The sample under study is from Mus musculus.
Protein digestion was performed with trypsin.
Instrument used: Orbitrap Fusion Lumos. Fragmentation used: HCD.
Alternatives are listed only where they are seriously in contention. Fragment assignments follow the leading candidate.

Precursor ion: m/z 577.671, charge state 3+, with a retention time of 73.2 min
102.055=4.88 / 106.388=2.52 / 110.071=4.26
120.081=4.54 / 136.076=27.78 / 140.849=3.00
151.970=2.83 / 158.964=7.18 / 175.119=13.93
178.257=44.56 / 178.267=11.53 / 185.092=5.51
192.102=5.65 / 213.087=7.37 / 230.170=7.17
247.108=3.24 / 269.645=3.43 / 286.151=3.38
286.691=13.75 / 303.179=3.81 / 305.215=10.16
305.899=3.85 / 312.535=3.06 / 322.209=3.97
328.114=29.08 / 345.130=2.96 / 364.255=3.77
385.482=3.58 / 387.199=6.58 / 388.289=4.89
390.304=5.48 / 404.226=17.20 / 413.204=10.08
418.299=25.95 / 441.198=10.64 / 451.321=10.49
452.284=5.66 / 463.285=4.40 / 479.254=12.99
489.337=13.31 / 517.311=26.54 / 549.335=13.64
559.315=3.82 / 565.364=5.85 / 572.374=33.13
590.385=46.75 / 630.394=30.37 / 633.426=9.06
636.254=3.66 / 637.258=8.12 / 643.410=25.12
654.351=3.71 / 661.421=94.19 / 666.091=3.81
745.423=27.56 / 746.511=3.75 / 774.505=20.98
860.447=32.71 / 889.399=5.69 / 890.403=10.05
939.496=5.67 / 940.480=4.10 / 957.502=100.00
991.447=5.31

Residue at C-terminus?
Arginine (R).

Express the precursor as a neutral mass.
Neutral mass: 1729.991 Da; formula: (m/z − 1.00728) × 3.

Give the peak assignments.
ion	m/z
y8	957.502
b4	661.421
b3	590.385
b3-H2O	572.374
y7	860.447
y5	630.394
PDD internal	328.114
y6	745.423
y4	517.311
b1	418.299
b4-H2O	643.410
b5	774.505
y3	404.226
y1	175.119
b2	489.337
y8²⁺	479.254
LPDD internal	441.198
intact tag	305.215
a4	633.426
PD internal	213.087
y3-NH3	387.199
y8-H2O	939.496
PD-CO internal	185.092
a1	390.304
y8-NH3	940.480
y2	303.179
a5	746.511
y2-NH3	286.151

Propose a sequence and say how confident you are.
1. [TMTpro]-IATALPDDIITQR, 0.99

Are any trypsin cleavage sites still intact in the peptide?
No site was missed.

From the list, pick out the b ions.
b1, b2, b3, b4 and b5.

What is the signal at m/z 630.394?
The annotation at m/z 630.394 is y5, which stands for the last 5 residues (IITQR), charge 1+.

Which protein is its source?
DnaJ homolog subfamily C member 1 (Dnajc1, Q61712), residues 400 to 412.